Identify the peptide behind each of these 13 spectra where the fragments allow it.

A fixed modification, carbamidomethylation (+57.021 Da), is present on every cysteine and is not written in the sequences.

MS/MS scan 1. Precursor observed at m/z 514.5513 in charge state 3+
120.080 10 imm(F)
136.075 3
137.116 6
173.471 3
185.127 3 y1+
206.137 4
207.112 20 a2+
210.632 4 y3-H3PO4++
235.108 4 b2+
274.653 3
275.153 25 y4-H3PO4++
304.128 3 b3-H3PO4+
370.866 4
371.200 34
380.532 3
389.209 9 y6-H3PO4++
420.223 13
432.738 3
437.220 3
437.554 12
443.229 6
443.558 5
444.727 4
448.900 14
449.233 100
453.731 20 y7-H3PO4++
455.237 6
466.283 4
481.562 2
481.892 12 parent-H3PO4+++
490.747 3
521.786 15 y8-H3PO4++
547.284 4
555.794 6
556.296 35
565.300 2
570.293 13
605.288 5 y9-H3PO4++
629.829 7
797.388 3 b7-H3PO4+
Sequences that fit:
  SFS[Phospho]K[Label:13C(6)15N(2)]EVEER[Label:13C(6)15N(4)]S[Phospho]R[Label:13C(6)15N(4)] (high, 85%)
  S[Phospho]FSK[Label:13C(6)15N(2)]EVEER[Label:13C(6)15N(4)]S[Phospho]R[Label:13C(6)15N(4)] (very low, 10%)
Localization is not certain.
Modified residues: phosphorylation on S3, a heavy SILAC label on K4, a heavy SILAC label on R9, phosphorylation on S10 and a heavy SILAC label on R11 | Intensity explained: 30% | Organism: Homo sapiens

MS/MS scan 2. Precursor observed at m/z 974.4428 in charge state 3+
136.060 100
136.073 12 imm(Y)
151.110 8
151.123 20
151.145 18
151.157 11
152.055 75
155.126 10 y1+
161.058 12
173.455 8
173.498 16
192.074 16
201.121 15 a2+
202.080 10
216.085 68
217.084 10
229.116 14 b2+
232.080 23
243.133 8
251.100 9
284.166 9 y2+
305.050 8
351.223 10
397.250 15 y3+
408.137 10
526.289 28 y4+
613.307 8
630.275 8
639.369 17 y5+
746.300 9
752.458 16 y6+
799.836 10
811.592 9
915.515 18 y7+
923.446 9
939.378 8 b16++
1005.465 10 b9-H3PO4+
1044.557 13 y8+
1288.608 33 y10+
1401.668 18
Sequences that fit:
  VENK[Label:13C(6)15N(2)]S[Phospho]NEDVNSSELDEEYLIELEK[Label:13C(6)15N(2)] (moderate, 65%)
  VENK[Label:13C(6)15N(2)]SNEDVNS[Phospho]SELDEEYLIELEK[Label:13C(6)15N(2)] (very low, 20%)
  VENK[Label:13C(6)15N(2)]SNEDVNSS[Phospho]ELDEEYLIELEK[Label:13C(6)15N(2)] (very low, 15%)
Localization is not certain.
Organism: Homo sapiens

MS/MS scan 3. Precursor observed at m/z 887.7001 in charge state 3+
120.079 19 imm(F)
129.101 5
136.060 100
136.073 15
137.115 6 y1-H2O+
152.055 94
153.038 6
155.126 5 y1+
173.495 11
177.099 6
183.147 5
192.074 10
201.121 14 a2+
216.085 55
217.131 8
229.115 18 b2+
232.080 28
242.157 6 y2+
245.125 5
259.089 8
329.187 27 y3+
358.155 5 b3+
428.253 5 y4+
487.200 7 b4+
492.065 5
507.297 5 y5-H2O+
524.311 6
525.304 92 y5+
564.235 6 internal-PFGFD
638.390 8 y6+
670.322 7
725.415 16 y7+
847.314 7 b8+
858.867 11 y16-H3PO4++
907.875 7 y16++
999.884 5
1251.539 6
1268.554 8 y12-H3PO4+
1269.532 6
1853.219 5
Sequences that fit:
  VEEESTGDPFGFDS[Phospho]DDESLPVSSK[Label:13C(6)15N(2)] (high, 95%)
Modified residues: phosphorylation on S14 and a heavy SILAC label on K24 | Intensity explained: 41% | Organism: Homo sapiens

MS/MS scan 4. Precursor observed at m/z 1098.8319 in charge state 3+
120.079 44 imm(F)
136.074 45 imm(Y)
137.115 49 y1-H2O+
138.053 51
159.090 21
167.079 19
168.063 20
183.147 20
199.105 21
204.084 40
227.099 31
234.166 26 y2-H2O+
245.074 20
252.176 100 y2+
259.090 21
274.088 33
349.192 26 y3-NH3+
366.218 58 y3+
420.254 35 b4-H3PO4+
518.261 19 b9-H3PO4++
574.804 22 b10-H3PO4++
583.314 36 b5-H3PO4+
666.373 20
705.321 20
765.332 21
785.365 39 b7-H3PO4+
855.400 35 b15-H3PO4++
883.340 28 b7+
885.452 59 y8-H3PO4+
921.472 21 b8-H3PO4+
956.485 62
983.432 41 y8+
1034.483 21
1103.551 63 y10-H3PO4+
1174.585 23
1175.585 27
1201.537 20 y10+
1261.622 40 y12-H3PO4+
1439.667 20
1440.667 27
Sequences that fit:
  AR[Label:13C(6)15N(4)]LS[Phospho]YSDK[Label:13C(6)15N(2)]NLIDSMDQSAFAGFS[Phospho]FVNPK[Label:13C(6)15N(2)] (high, 95%)
Modified residues: a heavy SILAC label on R2, phosphorylation on S4, a heavy SILAC label on K8, phosphorylation on S23 and a heavy SILAC label on K28 | Intensity explained: 60% | Organism: Homo sapiens

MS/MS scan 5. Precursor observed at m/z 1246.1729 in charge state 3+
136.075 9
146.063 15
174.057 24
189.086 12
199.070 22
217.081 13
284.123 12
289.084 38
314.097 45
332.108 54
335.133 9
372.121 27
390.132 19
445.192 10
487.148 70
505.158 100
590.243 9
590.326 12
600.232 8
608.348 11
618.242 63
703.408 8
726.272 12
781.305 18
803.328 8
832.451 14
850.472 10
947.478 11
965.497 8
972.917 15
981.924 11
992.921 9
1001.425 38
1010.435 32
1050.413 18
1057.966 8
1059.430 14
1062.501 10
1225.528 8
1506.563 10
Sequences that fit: unidentified

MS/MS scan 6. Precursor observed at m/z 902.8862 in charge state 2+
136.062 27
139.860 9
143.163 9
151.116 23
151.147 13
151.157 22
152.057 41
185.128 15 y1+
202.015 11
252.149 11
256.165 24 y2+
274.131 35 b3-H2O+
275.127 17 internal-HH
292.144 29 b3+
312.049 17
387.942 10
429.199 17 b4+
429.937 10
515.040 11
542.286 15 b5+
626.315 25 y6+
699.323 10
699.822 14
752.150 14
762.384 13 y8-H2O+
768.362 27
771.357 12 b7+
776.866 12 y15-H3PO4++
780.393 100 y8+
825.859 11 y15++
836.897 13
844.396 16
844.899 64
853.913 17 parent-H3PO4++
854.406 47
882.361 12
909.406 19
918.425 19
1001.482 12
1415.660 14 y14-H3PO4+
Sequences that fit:
  GPHHLDNSS[Phospho]PGPGSEAR[Label:13C(6)15N(4)] (high, 90%)
  GPHHLDNS[Phospho]SPGPGSEAR[Label:13C(6)15N(4)] (very low, 5%)
Localization is not certain.
Modified residues: phosphorylation on S9 and a heavy SILAC label on R17 | Intensity explained: 42% | Organism: Homo sapiens

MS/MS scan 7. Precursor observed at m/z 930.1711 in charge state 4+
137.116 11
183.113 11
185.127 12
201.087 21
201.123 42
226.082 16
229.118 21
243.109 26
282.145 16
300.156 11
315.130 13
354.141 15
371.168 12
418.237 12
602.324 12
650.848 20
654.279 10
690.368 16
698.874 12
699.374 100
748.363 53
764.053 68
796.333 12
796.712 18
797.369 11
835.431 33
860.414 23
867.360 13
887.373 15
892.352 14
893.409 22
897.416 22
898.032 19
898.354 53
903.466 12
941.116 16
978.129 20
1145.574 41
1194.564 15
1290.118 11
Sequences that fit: unidentified

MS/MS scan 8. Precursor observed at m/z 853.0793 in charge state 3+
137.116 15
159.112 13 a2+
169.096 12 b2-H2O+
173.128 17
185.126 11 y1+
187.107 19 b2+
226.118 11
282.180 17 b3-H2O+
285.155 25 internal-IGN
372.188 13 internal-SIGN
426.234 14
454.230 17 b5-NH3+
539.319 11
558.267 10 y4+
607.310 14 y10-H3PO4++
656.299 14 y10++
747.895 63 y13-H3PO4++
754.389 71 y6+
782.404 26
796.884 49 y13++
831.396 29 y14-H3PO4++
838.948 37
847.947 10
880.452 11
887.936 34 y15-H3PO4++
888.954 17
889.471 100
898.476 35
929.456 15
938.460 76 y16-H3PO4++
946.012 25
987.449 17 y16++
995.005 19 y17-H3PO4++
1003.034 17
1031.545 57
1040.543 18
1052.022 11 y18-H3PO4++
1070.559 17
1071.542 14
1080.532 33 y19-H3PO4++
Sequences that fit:
  VSIGNITLS[Phospho]PAISR[Label:13C(6)15N(4)]HS[Phospho]PVQMNR[Label:13C(6)15N(4)] (moderate, 80%)
  VSIGNITLS[Phospho]PAIS[Phospho]R[Label:13C(6)15N(4)]HSPVQMNR[Label:13C(6)15N(4)] (very low, 15%)
Localization is not certain.
Organism: Homo sapiens

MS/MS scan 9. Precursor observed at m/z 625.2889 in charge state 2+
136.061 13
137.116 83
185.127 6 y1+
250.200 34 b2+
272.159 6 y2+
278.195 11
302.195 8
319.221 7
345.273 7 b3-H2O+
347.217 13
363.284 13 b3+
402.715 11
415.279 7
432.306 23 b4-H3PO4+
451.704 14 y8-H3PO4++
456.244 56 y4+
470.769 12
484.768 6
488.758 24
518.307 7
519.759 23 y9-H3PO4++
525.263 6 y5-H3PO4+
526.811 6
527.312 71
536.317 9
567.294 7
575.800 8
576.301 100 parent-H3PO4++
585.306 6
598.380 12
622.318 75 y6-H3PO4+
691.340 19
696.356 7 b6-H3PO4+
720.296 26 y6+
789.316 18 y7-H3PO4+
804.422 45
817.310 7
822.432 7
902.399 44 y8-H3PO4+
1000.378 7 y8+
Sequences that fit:
  LK[Label:13C(6)15N(2)]LS[Phospho]PS[Phospho]PSSR[Label:13C(6)15N(4)] (very high, 99%)
Modified residues: a heavy SILAC label on K2, phosphorylation on S4, phosphorylation on S6 and a heavy SILAC label on R10 | Intensity explained: 54%

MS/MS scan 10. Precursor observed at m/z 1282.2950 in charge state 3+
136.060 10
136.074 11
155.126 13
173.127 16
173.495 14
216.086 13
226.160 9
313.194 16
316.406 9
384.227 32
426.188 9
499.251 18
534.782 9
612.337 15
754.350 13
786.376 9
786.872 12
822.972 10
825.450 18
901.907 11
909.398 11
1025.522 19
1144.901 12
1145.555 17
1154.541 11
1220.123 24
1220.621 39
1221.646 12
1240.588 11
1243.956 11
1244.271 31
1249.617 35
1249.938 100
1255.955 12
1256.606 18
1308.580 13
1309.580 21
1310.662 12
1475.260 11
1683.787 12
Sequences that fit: no confident match

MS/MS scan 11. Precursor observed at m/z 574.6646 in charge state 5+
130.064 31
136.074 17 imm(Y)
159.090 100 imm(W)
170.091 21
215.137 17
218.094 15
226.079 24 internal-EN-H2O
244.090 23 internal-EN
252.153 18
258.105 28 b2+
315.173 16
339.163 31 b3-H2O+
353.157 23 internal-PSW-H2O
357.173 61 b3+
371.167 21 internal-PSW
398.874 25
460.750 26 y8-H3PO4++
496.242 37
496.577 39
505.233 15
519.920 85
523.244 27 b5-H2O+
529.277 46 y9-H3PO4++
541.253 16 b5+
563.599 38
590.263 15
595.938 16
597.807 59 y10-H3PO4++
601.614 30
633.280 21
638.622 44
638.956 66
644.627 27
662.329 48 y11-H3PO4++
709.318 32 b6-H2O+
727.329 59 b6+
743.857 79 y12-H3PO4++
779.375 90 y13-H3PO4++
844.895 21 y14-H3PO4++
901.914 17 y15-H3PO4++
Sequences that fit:
  QEVPSWLENMAYEHHYK[Label:13C(6)15N(2)]GSS[Phospho]R[Label:13C(6)15N(4)]GR[Label:13C(6)15N(4)] (low, 60%)
  QEVPSWLENMAYEHHYK[Label:13C(6)15N(2)]GS[Phospho]SR[Label:13C(6)15N(4)]GR[Label:13C(6)15N(4)] (very low, 35%)
Localization is not certain.
Organism: Homo sapiens

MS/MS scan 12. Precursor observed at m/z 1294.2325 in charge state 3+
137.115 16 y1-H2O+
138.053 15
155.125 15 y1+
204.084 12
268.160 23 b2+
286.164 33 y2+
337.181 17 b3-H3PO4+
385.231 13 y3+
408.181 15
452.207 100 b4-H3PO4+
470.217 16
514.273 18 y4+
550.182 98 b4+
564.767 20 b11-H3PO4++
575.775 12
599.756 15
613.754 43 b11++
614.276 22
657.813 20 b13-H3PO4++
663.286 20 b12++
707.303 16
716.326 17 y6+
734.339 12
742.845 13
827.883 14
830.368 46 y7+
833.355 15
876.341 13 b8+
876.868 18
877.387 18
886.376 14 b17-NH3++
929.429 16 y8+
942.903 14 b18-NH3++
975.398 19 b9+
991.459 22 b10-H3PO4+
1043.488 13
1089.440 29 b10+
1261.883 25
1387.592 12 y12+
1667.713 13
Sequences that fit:
  R[Label:13C(6)15N(4)]TS[Phospho]DPSAAVNHVSSTTSLGENYEDDDLVNSDEVMK[Label:13C(6)15N(2)] (moderate, 75%)
  R[Label:13C(6)15N(4)]T[Phospho]SDPSAAVNHVSSTTSLGENYEDDDLVNSDEVMK[Label:13C(6)15N(2)] (very low, 25%)
Localization is not certain.
Organism: Homo sapiens

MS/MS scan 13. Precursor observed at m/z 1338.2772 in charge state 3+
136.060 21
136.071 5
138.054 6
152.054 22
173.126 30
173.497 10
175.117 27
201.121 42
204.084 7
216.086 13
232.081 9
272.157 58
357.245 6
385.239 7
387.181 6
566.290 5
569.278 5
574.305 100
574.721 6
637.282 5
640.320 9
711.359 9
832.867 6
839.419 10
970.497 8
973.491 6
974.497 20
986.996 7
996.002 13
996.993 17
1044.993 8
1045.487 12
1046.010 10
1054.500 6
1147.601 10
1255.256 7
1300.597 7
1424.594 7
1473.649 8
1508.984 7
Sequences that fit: unidentified

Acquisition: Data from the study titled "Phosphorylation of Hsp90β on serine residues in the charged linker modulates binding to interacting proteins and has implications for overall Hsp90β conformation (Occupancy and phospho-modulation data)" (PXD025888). Sample source (organism): Homo sapiens. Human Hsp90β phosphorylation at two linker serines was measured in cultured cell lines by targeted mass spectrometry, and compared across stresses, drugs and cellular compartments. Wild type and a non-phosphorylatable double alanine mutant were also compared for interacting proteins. For these measurements the instrument was Orbitrap Fusion.